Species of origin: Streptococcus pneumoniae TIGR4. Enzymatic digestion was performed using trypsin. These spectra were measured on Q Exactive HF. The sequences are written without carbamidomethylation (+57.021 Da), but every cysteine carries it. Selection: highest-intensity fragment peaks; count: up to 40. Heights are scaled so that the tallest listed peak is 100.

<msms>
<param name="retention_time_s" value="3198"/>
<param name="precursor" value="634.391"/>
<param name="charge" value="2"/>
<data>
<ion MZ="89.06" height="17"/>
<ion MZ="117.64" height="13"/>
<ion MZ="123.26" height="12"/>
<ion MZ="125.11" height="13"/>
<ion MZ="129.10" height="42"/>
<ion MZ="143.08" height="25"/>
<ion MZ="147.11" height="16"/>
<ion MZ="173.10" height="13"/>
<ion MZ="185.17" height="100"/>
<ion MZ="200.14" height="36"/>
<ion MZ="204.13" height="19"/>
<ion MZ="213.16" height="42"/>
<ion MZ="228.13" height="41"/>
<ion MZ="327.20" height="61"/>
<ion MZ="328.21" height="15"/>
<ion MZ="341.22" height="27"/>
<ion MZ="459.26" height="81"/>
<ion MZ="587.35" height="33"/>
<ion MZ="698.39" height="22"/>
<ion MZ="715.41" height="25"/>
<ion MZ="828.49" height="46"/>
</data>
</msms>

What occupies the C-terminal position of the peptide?
It is lysine (K).

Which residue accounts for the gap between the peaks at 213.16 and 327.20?
Difference 114.04, in line with asparagine (N) (residue mass 114.04).

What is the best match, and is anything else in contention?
{"VINLLQKPSAGK": "secure"}

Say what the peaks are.
129.10 y1-H2O, 147.11 y1, 185.17 a2, 200.14 int IN-CO, 204.13 y2, 213.16 b2, 228.13 int IN, 327.20 b3, 341.22 int INL, 459.26 y5, 587.35 y6, 698.39 y7-NH3, 715.41 y7, 828.49 y8

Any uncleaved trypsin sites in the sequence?
The peptide contains none.

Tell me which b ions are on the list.
b2 and b3.